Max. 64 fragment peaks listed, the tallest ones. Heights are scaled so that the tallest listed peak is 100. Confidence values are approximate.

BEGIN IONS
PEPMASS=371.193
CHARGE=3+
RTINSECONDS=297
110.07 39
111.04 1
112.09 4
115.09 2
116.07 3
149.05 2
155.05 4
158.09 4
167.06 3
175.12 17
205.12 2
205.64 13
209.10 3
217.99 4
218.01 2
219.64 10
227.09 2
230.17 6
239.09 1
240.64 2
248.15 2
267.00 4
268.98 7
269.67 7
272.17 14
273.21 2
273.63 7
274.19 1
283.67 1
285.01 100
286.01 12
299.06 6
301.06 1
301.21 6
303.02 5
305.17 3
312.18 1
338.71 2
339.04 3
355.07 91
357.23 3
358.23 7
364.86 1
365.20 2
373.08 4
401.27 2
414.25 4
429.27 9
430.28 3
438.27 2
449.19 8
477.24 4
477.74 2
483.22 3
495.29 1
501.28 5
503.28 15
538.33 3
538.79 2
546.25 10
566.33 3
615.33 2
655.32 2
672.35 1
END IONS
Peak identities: 175.12: y1 +R, 449.19: y4 +GC(cam)G, 546.25: y5 +P, 273.63: y5(2+), 358.23: b1 +(tmt)-Q, 429.27: b2 +A, 566.33: b3 +H, 283.67: b3(2+), 158.09: y1-NH3, 401.27: a2, 538.33: a3, 110.07: imm(H), 112.09: imm(R-NH3), 230.17: whole tag
Call: (tmt)-QAHPGC(cam)GR
Confidence: 98%
Elemental formula: C42[13C]4H75N16[15N]O13S | Calculated mass: 1110.5556 Da | Bonds covered: 5 of 7 | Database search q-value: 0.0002 | Organism: Rattus norvegicus | Measured neutral mass: 1110.557 Da

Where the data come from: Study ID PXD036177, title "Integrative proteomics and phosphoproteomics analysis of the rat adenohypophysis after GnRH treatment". Sample: Rattus norvegicus. Enzyme used for proteolysis: trypsin. Which instrument and fragmentation? Q Exactive HF and HCD.